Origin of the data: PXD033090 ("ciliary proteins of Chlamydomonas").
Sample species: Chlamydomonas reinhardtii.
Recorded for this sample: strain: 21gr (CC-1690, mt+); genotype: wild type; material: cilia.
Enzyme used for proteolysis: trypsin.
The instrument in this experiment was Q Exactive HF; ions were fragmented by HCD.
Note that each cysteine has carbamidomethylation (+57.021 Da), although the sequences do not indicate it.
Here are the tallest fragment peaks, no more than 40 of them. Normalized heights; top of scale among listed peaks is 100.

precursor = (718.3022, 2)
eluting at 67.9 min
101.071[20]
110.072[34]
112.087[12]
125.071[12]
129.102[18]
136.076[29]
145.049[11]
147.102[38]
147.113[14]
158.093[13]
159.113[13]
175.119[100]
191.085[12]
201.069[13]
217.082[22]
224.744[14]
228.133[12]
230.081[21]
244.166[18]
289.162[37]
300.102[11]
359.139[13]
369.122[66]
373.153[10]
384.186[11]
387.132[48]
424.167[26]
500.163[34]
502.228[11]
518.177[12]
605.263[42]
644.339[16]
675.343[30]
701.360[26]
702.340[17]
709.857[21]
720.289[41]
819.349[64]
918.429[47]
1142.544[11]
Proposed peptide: [Gln->pyro-Glu]-QGMSMVVDNSDNR
Match confidence: 0.99
Mass error: +2.1 ppm | Explained intensity: 49% | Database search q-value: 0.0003 | Protein match: PAS domain-containing protein (CHLRE_08g362100v5, A0A2K3DGM5) | Residues whose order the peaks leave open: Q1-M3, N9-D11
Identified fragments: y1 = 175.119 | y2 = 289.162 | y5 = 605.263 | y6 = 720.289 | y8 = 918.429 | b3 = 300.102 | b4 = 387.132 | b5 = 518.177 | y1-NH3 = 158.093 | b4-H2O = 369.122 | b5-H2O = 500.163 | a4 = 359.139 | immonium Q = 101.071 | immonium R-NH3 = 112.087